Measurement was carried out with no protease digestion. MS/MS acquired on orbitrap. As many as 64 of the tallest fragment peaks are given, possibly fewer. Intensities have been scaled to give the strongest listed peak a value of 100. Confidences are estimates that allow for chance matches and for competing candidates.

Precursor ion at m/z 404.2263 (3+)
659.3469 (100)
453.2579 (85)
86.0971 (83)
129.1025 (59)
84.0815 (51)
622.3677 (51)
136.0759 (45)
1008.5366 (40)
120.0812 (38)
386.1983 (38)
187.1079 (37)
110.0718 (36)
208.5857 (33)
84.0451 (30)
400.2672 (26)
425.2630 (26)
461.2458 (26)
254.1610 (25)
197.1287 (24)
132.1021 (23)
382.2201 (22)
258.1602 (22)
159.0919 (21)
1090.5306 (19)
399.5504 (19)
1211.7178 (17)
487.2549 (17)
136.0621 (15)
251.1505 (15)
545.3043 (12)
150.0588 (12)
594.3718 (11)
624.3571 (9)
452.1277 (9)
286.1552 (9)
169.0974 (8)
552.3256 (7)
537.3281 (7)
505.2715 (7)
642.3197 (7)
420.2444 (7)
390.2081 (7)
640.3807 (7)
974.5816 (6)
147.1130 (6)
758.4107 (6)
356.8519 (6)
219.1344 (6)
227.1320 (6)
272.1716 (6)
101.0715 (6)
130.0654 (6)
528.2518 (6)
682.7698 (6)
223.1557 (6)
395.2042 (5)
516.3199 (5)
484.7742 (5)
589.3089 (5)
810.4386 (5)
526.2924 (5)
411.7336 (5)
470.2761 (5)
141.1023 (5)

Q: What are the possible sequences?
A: RPQAVNARDAL [0.99]

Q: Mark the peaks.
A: 659.3469 [y6+], 453.2579 [b4+], 86.0971 [imm L/I], 1008.5366 [b9+], 84.0451 [imm Q-NH3], 425.2630 [a4+], 254.1610 [b2+], 132.1021 [y1+], 382.2201 [b3+], 545.3043 [y5+], 552.3256 [b5+], 642.3197 [y6-NH3+], 758.4107 [y7+], 227.1320 [b4++], 101.0715 [imm Q]

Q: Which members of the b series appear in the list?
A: b2, b3, b4, b5 and b9.